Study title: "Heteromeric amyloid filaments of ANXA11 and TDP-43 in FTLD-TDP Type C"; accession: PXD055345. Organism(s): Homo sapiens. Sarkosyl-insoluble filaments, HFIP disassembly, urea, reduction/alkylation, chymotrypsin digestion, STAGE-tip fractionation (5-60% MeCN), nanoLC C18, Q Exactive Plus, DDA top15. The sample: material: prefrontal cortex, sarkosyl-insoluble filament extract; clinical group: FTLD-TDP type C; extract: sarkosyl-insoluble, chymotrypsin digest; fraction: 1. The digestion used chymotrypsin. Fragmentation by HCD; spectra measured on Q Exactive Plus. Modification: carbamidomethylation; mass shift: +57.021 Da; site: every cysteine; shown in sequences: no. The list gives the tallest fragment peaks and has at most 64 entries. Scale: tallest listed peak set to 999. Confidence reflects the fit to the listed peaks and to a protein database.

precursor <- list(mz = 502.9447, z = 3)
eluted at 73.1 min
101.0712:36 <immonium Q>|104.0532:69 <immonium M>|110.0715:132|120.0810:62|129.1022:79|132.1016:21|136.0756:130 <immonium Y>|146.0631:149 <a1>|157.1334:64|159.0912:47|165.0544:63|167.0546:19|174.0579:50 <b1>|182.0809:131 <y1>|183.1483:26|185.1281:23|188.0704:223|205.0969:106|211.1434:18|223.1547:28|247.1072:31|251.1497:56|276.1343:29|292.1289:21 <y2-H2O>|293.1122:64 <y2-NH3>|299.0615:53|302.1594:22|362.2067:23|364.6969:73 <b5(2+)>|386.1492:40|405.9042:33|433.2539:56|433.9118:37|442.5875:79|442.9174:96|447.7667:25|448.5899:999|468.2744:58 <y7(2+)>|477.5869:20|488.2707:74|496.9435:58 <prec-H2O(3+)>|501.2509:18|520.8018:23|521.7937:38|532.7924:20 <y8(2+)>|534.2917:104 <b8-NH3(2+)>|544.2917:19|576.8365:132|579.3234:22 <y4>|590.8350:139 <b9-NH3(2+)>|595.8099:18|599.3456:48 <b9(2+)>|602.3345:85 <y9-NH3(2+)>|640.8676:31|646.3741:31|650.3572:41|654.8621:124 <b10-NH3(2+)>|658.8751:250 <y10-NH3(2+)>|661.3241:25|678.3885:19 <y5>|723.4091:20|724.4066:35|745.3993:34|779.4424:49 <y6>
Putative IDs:
1. [+42.0106]-MLRERTVRLQY (0.99)
Chemical formula: C65H111N21O18S
Calculated monoisotopic mass: 1505.8137 Da
Error: -0.9 ppm
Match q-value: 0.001
Protein: Protein-arginine deiminase type-2 (PADI2, Q9Y2J8)
Organism: Homo sapiens
Neutral mass: 1505.812 Da
Stretches of unproven order: L2-R3, R8-L9